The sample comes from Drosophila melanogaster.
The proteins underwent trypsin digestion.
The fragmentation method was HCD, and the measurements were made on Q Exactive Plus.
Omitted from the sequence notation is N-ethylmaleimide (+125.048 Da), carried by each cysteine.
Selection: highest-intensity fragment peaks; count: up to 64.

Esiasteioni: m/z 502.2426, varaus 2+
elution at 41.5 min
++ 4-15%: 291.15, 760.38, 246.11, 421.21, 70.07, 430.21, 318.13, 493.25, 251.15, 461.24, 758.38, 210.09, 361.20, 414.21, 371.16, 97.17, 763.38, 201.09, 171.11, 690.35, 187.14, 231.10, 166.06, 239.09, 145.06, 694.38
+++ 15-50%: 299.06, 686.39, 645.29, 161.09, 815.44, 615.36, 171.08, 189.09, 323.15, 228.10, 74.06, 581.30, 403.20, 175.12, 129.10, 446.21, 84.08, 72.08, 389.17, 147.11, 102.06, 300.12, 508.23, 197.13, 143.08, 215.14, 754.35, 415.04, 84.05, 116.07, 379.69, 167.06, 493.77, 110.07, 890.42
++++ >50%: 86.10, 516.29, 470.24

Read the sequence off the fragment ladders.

The precursor ion (m/z 502.2426, charge 2+) has a neutral mass of 1002.471 Da.

y series, C-terminal end first, starting from the mass of water plus a proton (19.018):
y1 175.12: +156.10 = R
y2 361.20: +186.08 = W
y3 508.23: +147.03 = M(+15.99)
y4 645.29: +137.06 = H
y5 758.38: +113.09 = L/I
Subtract the last y ion from the whole peptide (MH+): 245.10 = maybe M + N; order not shown

The b series goes from the N-terminus, and its starting value is a proton (1.007):
b2 145.06: +144.05 = maybe G + S; order not shown
b3 246.11: +101.05 = T

Result: (144.05 Da)TLHM[Oxidation]WR, incomplete where a mass is shown. Any L could be I.

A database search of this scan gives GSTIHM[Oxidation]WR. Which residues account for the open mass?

GS weighs 144.053, for the gap of 144.05.
Whole peptide: calculated 1002.471 Da, measured 1002.471.

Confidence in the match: 0.99
Fragment ions: 74.06 = imm. T; 86.10 = imm. L/I; 110.07 = imm. H; 145.06 = b2; 175.12 = y1; 228.10 = b3-H2O; 246.11 = b3; 291.15 = y4-CH4SO++; 323.15 = y4++; 361.20 = y2; 379.69 = y5++; 421.21 = y6-H2O++; 430.21 = y6++; 470.24 = p-CH4SO++; 508.23 = y3; 581.30 = y4-CH4SO; 645.29 = y4; 694.38 = y5-CH4SO; 758.38 = y5
Another precursor seems to contribute: STEAVLNNR, 2+, precursor 502.26. Ions: 189.09 = b2; 318.13 = b3; 389.17 = b4; 403.20 = y3; 516.29 = y4; 615.36 = y5; 686.39 = y6; 815.44 = y7